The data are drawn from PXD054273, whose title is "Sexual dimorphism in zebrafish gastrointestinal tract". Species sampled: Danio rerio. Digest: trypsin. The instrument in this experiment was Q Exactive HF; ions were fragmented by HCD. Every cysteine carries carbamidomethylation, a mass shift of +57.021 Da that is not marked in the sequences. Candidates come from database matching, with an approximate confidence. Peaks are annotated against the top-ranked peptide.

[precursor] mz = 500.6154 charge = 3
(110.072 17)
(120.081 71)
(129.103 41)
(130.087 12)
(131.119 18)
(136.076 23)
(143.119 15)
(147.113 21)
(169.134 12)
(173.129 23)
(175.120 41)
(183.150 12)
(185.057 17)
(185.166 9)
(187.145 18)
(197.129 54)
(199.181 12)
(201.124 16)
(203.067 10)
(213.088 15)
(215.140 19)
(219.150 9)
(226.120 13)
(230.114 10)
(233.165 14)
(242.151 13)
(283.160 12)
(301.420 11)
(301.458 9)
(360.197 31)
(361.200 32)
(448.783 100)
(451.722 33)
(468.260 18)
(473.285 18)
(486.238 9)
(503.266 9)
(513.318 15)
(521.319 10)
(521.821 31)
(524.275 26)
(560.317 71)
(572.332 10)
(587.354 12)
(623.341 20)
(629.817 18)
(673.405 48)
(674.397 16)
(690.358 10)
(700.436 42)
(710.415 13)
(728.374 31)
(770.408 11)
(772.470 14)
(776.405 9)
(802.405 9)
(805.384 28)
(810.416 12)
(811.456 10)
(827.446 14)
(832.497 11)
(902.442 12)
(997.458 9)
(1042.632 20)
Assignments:
* 175.120 = y1+
* 360.197 = y3+
* 473.285 = y4+
* 560.317 = y5+
* 673.405 = y6+
* 772.470 = y7+
* 468.260 = b5+
* 283.160 = b6++
* 728.374 = b7+
* 827.446 = b8+
* 226.120 = b2-NH3+
* 810.416 = b8-NH3+
* 486.238 = internal-PGAPY
* 136.076 = Imm-Y
Putative peptide: NKPGAPYVLSLANR
Probability: 99%
Formula: C67H110N20O19; Error: -0.8 ppm; Cleavages seen: 8 of 13; Peptide ends: one end was not made by the enzyme; Stretches of unproven order: N1-A5, A12-N13